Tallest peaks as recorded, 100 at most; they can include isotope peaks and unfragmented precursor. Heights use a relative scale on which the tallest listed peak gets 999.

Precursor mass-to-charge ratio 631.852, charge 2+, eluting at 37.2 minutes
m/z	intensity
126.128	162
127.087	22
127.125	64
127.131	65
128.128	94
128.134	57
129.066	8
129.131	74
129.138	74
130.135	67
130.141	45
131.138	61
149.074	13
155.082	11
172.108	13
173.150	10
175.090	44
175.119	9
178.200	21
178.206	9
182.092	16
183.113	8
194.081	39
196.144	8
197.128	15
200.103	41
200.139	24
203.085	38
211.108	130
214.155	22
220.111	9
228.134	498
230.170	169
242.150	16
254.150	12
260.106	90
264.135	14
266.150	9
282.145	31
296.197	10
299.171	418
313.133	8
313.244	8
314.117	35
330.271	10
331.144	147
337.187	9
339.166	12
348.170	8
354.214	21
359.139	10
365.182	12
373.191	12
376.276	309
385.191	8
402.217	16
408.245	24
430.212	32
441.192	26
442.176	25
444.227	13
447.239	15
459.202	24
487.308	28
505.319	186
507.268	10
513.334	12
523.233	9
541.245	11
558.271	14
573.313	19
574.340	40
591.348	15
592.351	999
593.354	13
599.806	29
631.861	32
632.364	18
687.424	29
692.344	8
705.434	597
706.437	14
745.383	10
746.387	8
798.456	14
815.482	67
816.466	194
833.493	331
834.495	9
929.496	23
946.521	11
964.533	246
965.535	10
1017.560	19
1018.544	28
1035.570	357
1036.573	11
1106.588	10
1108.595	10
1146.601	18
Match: VQAMQISEK[TMT6plex] (0.99)
Elemental formula: C51[13C]4H96N13[15N]O17S
Calculated mass: 1261.6903 Da
Share of listed intensity explained: 90%
From protein: Protein CDV3 (Cdv3, Q4VAA2)
Residues: 125-133
Taxon: Mus musculus
Stretches of unproven order: V1-Q2
Peak identities: y3 at 592.35 | y4 at 705.43 | b2 at 228.13 | b3 at 299.17 | y7 at 1035.57 | y5 at 833.49 | y1 at 376.28 | y6 at 964.53 | y5-NH3 at 816.47 | y2 at 505.32 | cleaved tag at 230.17 | tag reporter at 126.13 | internal QAM at 331.14 | b2-NH3 at 211.11 | tag reporter at 128.13 | internal MQ at 260.11 | tag reporter at 129.13 | tag reporter at 129.14 | tag reporter at 130.14 | y5-H2O at 815.48 | tag reporter at 127.13 | tag reporter at 127.13 | tag reporter at 131.14 | tag reporter at 128.13 | tag reporter at 130.14 | internal AM-CO at 175.09 | internal QA at 200.10 | y3-H2O at 574.34 | internal AM at 203.09 | b4 at 430.21 | b3-NH3 at 282.15 | y4-H2O at 687.42 | y2-H2O at 487.31 | y7-NH3 at 1018.54 | internal QAMQ at 459.20 | y5-H2O(2+) at 408.25 | a2 at 200.14 | internal QI-CO at 214.16 | y8-H2O(2+) at 573.31 | y7-H2O at 1017.56 | y8-NH3 at 1146.60 | internal QI at 242.15 | a4 at 402.22 | b5 at 558.27 | y4+i at 706.44 | internal AMQI at 444.23 | internal QA-CO at 172.11 | y3+i at 593.35 | internal MQI at 373.19 | b5-NH3 at 541.25 | y6-H2O at 946.52 | y7+i at 1036.57 | y6+i at 965.54 | y5+i at 834.50

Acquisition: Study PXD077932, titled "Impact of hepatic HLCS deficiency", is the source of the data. Sample species: Mus musculus. Sample details: run type: fraction series; material: liver; genotype: Hlcs floxed; time: 24 h fasted; tmt mix: eGFP-injected control and iCre-injected Hlcs liver knockout; fraction: 20. Digestion enzyme: trypsin. Note that the data were acquired on Orbitrap Fusion Lumos with HCD fragmentation.